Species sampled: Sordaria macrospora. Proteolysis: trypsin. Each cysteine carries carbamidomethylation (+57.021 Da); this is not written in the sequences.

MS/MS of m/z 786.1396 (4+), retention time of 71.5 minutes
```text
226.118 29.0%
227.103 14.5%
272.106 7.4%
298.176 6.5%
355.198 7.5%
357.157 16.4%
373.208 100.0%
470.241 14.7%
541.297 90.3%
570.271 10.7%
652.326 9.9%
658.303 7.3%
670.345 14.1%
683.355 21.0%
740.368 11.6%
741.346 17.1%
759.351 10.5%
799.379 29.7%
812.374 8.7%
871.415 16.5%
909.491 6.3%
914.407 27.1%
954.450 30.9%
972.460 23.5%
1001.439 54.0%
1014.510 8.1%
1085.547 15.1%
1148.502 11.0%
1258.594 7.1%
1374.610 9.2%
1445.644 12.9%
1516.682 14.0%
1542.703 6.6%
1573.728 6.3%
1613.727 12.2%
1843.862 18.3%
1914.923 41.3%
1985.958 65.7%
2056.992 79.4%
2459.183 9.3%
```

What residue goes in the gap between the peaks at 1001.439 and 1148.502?
The difference is 147.063, which corresponds to phenylalanine (F), residue mass 147.068.

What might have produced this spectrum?
1. AAAPQMLGMTLAAANRPITNFSDEEPAPEK 99%

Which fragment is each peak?
internal-PQ = 226.118; internal-EP = 227.103; y3-H2O = 355.198; internal-PQM = 357.157; y3 = 373.208; internal-PQML = 470.241; y5 = 541.297; b6 = 570.271; y6-H2O = 652.326; internal-PQMLGM = 658.303; y6 = 670.345; b7 = 683.355; b8 = 740.368; y7 = 799.379; b9 = 871.415; y8 = 914.407; b10-H2O = 954.450; b10 = 972.460; y9 = 1001.439; b11 = 1085.547; y10 = 1148.502; y14 = 1573.728; y16 = 1843.862; y17 = 1914.923; y18 = 1985.958; y19 = 2056.992; y23 = 2459.183